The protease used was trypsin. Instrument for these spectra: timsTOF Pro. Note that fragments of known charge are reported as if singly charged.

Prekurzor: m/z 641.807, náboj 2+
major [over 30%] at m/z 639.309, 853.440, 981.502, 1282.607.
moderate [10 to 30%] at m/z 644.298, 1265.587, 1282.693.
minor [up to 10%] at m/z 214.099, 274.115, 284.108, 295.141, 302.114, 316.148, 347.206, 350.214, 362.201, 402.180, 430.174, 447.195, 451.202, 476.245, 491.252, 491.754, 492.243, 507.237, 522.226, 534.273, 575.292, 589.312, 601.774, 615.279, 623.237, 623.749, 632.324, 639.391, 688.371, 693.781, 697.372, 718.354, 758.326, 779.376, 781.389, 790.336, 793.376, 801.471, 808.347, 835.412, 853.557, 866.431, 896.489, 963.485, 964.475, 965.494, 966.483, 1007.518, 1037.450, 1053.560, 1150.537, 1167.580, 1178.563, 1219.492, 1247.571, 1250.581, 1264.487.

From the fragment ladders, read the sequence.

The precursor at m/z 641.807, charge 2+, has a neutral mass of 1281.599 Da.

Stepping through the y ions from the C-terminus, beginning from water plus a proton (19.018):
y ion 347.206: +328.188 = a gap, left open
y ion 476.245: +129.039 = E
y ion 639.309: +163.064 = Y
y ion 853.440: +214.131 = a gap (could be L/I + T, in either order)
y ion 981.502: +128.062 = Q
y ion 1167.580: +186.078 = W
Remaining mass between the last y ion and MH+: 115.03 = D

b series | from N-terminus | start H+ (1.007):
b2 302.114: +301.107 = a gap (could be D + W, in either order)
b3 430.174: +128.060 = Q
b ion 644.298: +214.124 = a gap (could be L/I + T, in either order)
b ion 1037.450: +393.152 = a gap, left open
Delta mass, final b ion to full peptide (MH+ minus water): 227.15 = a gap (could be A + R, or K + V, or L/I + N, or Q + V, in either order)

b 1037.450 plus y 347.206 differs from the neutral mass plus two protons by 101.04 = T

Result: DWQ<214.124>YET<227.15>, incomplete where a mass is shown.

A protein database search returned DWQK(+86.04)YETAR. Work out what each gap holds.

The gap of 214.124 is K(+86.04), calculated 214.132.
The gap of 227.15 is AR, calculated 227.138.
Total: 1281.599 Da calculated, 1281.599 Da from the precursor.

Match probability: 0.90
Fragment matches: 1282.607 is precursor, 853.440 is y6, 639.309 is y5, 981.502 is y7, 644.298 is b4, 1167.580 is y8, 491.754 is y7^2+i, 274.115 is a2, 491.252 is y7^2, 430.174 is b3, 302.114 is b2, 347.206 is y3, 476.245 is y4, 963.485 is y7-18, 1150.537 is y8-17, 964.475 is y7-17, 1037.450 is b7, 575.292 is y8-18^2, 284.108 is b2-18, 790.336 is b5-17, 402.180 is a3